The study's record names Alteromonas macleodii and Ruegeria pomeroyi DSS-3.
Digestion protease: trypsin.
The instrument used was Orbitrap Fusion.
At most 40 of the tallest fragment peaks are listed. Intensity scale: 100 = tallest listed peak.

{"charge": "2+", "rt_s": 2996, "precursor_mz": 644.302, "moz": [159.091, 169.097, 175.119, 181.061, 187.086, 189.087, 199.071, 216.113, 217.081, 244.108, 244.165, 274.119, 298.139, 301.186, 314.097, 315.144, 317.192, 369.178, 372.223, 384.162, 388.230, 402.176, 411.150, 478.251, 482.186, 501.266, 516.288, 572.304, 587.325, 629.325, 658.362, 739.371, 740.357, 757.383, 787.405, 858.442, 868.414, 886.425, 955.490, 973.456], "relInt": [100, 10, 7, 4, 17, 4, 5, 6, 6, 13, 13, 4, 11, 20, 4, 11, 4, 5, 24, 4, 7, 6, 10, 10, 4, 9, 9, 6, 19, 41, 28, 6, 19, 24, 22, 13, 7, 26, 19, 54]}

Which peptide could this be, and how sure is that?
AGWSEQGAEAGPK (confidence 99%)

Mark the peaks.
159.091: W immonium, 189.087: int(SE-CO), 199.071: int(SE-H2O), 216.113: int(GW-CO), 217.081: int(SE), 244.108: int(GW), 244.165: y2, 274.119: int(WS), 301.186: y3, 315.144: b3, 372.223: y4, 384.162: b4-H2O, 402.176: b4, 501.266: y5, 572.304: y6, 629.325: y7, 739.371: y8-H2O, 740.357: y8-NH3, 757.383: y8, 868.414: y9-H2O, 886.425: y9, 973.456: y10

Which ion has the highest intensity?
The signal at m/z 159.091 corresponds to W immonium, namely the immonium ion of tryptophan.